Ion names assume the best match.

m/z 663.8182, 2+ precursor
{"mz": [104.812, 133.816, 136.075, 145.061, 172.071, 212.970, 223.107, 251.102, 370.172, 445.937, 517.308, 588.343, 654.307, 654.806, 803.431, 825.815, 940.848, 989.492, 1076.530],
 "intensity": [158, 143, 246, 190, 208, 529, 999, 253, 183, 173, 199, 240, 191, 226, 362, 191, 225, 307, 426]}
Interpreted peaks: a2+ = 223.107; y11+ = 1076.530; y8+ = 803.431; y10+ = 989.492; b2+ = 251.102; Imm-Y = 136.075; y6+ = 588.343; p-H2O++ = 654.806; y5+ = 517.308; internal SG = 145.061
Peptide candidates:
* SYSGENTASAIAR [strong, 90%]
Mods: none
Error: +0.5 ppm
Backbone bonds with an ion: 5 of 12
From protein: Focadhesin (FOCAD, A0A3Q1MN26)
Position in protein: 1088-1100
Protein's organism: Bos taurus
Neutral mass: 1325.622 Da

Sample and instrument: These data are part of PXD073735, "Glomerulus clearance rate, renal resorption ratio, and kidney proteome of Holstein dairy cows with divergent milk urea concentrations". This sample is of Bos taurus origin. Kidney cortex and medulla powder was lysed, separated by SDS-PAGE, and each lane cut into 10 slices for in-gel trypsin digestion. Peptides were run on EASY-nLC 1200 C18 nanoLC with a Q Exactive HF Orbitrap; slice data merged per animal. Recorded for this sample: strain: German Holstein; material: kidney cortex and medulla; medium: total mixed ration, 15% crude protein. The protease used was trypsin. Data were collected on Q Exactive HF.